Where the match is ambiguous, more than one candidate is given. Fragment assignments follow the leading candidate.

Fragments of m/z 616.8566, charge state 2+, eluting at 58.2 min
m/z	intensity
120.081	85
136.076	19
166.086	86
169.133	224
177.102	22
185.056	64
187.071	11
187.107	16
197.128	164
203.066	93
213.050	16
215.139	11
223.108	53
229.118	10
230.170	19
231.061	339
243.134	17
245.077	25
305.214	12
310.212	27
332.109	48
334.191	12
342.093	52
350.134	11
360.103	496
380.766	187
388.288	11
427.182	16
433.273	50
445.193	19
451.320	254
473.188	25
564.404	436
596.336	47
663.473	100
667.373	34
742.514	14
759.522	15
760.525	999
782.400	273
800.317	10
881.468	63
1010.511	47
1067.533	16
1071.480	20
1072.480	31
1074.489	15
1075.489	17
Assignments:
451.320  y1+
564.404  y2+
663.473  y3+
760.525  y4+
380.766  y4++
231.061  b2+
360.103  b3+
473.188  b4+
782.400  b7+
742.514  y4-H2O+
213.050  b2-H2O+
342.093  b3-H2O+
203.066  a2+
332.109  a3+
445.193  a4+
169.133  int. PV-CO
197.128  int. PV
215.139  int. EI-CO
243.134  int. EI
245.077  int. DE
310.212  int. IPV
305.214  cleaved tag
Putative peptide: DDEIPVLK(+304.21) - secure
Elemental formula: C49[13C]7H94N10[15N]2O18
Precursor mass error: +0.2 ppm
Protein: Eukaryotic translation initiation factor 5B (Eif5b, Q05D44)
Order not fixed by the main ion series: none

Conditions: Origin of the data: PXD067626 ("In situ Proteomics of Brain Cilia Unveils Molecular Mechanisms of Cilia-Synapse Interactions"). Species: Mus musculus. The sample: extract: streptavidin-enriched biotinylated proteins; fraction: fraction 1. Proteins were subjected to digestion with trypsin. Fragment ions were generated by HCD.